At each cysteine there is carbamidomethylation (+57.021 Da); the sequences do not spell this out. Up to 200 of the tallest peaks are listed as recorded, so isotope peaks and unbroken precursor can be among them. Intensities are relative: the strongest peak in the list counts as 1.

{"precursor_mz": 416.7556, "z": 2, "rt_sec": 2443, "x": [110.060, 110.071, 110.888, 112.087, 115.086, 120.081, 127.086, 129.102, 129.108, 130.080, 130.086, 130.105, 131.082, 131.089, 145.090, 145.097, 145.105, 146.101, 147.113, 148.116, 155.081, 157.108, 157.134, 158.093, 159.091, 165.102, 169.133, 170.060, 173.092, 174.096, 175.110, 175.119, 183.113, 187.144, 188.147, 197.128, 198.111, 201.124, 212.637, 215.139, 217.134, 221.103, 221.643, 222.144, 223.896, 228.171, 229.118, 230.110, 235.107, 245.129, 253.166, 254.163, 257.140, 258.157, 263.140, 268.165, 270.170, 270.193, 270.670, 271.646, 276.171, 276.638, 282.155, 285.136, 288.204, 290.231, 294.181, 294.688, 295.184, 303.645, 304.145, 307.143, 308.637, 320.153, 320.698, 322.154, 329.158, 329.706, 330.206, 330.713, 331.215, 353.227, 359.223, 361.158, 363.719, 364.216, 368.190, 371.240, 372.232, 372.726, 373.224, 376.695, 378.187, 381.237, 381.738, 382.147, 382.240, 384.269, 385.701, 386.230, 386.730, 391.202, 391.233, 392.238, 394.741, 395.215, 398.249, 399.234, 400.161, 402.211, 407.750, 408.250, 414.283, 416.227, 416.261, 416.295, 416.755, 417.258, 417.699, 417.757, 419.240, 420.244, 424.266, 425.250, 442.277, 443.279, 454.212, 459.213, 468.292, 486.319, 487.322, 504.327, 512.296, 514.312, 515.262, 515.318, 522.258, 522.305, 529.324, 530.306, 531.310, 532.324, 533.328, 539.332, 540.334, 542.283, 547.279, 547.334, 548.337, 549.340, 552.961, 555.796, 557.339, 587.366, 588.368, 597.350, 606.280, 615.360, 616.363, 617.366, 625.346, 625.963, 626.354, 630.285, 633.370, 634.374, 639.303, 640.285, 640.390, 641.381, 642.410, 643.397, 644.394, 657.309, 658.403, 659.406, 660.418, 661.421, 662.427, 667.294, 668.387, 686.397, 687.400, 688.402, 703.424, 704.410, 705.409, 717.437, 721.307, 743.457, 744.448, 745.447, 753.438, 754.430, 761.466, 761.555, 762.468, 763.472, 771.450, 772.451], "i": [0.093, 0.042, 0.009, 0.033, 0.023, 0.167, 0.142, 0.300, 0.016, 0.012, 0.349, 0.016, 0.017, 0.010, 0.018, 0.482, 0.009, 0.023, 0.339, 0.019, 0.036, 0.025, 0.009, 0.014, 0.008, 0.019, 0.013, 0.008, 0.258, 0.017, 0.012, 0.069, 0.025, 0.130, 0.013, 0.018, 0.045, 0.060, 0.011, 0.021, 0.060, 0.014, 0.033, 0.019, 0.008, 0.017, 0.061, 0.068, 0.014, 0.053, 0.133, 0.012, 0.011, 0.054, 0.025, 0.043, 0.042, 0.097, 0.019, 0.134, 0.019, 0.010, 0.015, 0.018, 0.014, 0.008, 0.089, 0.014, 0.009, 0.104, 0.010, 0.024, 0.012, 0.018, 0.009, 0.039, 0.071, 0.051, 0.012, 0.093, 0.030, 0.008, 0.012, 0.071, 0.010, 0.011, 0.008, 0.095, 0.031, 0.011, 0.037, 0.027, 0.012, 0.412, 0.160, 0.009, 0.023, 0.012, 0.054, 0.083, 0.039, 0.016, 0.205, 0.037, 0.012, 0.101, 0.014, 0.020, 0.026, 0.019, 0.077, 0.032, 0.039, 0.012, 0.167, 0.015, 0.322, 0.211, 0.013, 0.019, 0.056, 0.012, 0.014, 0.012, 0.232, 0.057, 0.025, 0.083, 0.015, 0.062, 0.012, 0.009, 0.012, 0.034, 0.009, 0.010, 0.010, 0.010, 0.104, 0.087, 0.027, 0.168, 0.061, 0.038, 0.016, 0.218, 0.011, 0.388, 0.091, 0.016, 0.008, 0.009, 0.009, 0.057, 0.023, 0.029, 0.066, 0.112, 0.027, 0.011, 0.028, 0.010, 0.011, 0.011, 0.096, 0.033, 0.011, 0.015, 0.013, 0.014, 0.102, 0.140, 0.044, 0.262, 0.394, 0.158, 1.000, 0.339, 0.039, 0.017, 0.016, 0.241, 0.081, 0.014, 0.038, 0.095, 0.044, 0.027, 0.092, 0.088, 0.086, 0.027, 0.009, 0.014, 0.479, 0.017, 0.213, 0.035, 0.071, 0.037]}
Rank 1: ATIRPFK [99%]
Modified residues: none; Elemental formula: C39H65N11O9; Mass error: -0.0 ppm; Intensity explained: 66%; Protein: DUF1015 family protein (GQ588_01345, A0A857DFU2); Species: Dehalobacter restrictus; Precursor neutral mass: 831.497 Da
Ion assignments:
112.087 → imm. R-NH3
120.081 → imm. F
129.102 → y1-H2O
130.086 → y1-NH3
131.089 → y1-NH3 iso1
145.097 → a2
146.101 → a2 iso1
147.113 → y1
148.116 → y1 iso1
155.081 → b2-H2O
173.092 → b2
174.096 → b2 iso1
187.144 → internal TI-CO
188.147 → internal TI-CO iso1
197.128 → internal TI-H2O
212.637 → b4-H2O²⁺
215.139 → internal TI
217.134 → internal PF-CO
221.643 → b4²⁺
222.144 → b4²⁺ iso1
245.129 → internal PF
254.163 → internal RP
268.165 → b3-H2O
270.170 → b5²⁺
270.193 → internal IR
270.670 → b5²⁺ iso1
276.171 → y2-H2O
294.181 → y2
295.184 → y2 iso1
330.713 → y5²⁺
331.215 → y5²⁺ iso1
353.227 → internal TIR-H2O
371.240 → internal TIR
372.232 → y6-H2O²⁺
372.726 → y6-NH3²⁺
373.224 → y3-H2O
381.237 → y6²⁺
381.738 → y6²⁺ iso1
382.240 → y6²⁺ iso2
391.233 → y3
392.238 → y3 iso1
407.750 → p-H2O²⁺
408.250 → p-H2O²⁺ iso1
414.283 → a4
416.755 → p²⁺
417.258 → p²⁺ iso1
417.757 → p²⁺ iso2
424.266 → b4-H2O
425.250 → b4-NH3
442.277 → b4
443.279 → b4 iso1
468.292 → internal TIRP
514.312 → internal IRPF
515.318 → internal IRPF iso1
522.305 → b5-NH3
529.324 → y4-H2O
530.306 → y4-NH3
531.310 → y4-NH3 iso1
539.332 → b5
540.334 → b5 iso1
547.334 → y4
548.337 → y4 iso1
549.340 → y4 iso2
643.397 → y5-NH3
644.394 → y5-NH3 iso1
658.403 → a6
659.406 → a6 iso1
660.418 → y5
661.421 → y5 iso1
662.427 → y5 iso2
668.387 → b6-H2O
686.397 → b6
687.400 → b6 iso1
688.402 → b6 iso2
743.457 → y6-H2O
761.466 → y6
762.468 → y6 iso1
763.472 → y6 iso2

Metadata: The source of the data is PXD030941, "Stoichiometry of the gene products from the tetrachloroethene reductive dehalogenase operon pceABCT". Species of origin: Dehalobacter restrictus. Sonication lysis, ultracentrifugation into soluble and membrane fractions, RapiGest, reduction/alkylation, Trypsin/LysC digestion, C18 stage tip; nanoLC C18 150 min gradient on Orbitrap Exploris 480, DDA top10 HCD. Cleaved with trypsin. Fragmentation was carried out by HCD, with Orbitrap Exploris 480 as the instrument.